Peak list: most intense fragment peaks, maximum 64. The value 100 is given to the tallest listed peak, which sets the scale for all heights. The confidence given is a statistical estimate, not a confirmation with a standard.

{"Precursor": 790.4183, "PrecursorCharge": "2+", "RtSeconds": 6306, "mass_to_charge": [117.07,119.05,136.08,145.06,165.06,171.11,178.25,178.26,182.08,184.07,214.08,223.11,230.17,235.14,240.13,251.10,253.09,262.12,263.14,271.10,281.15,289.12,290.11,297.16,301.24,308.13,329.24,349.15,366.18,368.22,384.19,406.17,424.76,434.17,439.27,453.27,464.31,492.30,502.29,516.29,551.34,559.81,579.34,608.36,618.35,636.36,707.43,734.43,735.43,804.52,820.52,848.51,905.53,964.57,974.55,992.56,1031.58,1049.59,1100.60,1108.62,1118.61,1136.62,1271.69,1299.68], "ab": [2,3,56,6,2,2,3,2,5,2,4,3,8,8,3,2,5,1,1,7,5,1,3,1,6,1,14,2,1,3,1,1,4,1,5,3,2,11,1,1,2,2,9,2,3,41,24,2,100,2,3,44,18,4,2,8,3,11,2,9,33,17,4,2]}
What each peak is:
mz,ion
182.08,y1 +Y
281.15,y2 +V
329.24,b1 +[+229.1629]-V
492.30,b2 +Y
579.34,b3 +S
636.36,b4 +G
735.43,b5 +V
848.51,b6 +L
905.53,b7 +G
992.56,b8 +S
1049.59,b9 +G
1136.62,b10 +S
1299.68,b11 +Y
263.14,y2-H2O
618.35,b4-H2O
974.55,b8-H2O
1031.58,b9-H2O
1118.61,b10-H2O
301.24,a1
464.31,a2
551.34,a3
608.36,a4
707.43,a5
820.52,a6
964.57,a8
1108.62,a10
1271.69,a11
117.07,int. SG-CO
145.06,int. SG
171.11,int. LG
223.11,int. YS-CO
251.10,int. YS
289.12,int. GSGS
290.11,int. YSG-H2O
308.13,int. YSG
136.08,Imm-Y
230.17,whole tag
Top hit: [+229.1629]-VYSGVLGSGSYVY (0.99)
PTMs: a TMT 6/10/11-plex tag on the N-terminus; Elemental formula: C71[13C]4H111N14[15N]O22; Calculated monoisotopic mass: 1578.8133 Da; Mass error: +5.6 ppm; Share of listed intensity explained: 86%; Bond coverage: 12 of 12; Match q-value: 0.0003

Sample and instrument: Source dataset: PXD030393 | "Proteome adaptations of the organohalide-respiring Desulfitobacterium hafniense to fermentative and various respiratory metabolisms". The sample analysed here came from Desulfitobacterium hafniense DCB-2. Digested with trypsin. Instrument: Orbitrap Fusion Lumos (fragmentation by HCD).